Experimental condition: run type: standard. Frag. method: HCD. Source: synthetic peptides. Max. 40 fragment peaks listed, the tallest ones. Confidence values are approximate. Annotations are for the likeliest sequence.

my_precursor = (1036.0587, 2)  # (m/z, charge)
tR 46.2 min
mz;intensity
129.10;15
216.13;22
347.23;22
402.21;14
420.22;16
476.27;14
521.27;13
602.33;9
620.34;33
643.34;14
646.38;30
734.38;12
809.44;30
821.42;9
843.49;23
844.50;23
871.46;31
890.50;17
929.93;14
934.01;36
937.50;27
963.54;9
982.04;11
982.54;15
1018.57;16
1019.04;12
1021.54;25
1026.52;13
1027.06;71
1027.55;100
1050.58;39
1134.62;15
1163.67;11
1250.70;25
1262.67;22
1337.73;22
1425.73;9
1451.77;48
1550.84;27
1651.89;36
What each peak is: 1027.55 (precursor-NH3^2) | 1027.06 (precursor-H2O^2) | 1451.77 (y13) | 1050.58 (y9) | 1651.89 (y15) | 934.01 (y17^2) | 620.34 (b6) | 646.38 (y6) | 809.44 (y7) | 1550.84 (y14) | 937.50 (y8) | 1250.70 (y11) | 1021.54 (b10) | 347.23 (y3) | 1262.67 (b12) | 216.13 (int(SK)) | 1337.73 (y12) | 890.50 (y16^2) | 420.22 (b4) | 129.10 (y1-H2O) | 1134.62 (b11) | 476.27 (y4) | 402.21 (b4-H2O) | 521.27 (b5) | 734.38 (b7) | 1163.67 (y10) | 602.33 (b6-H2O) | 1425.73 (b13) | 821.42 (b8)
Potential peptides:
- GFSKTVNSSILQYGLESLK, probability 99%
Monoisotopic mass: 2070.0997 Da
Share of listed intensity explained: 81%
Cleavages seen: 14 of 18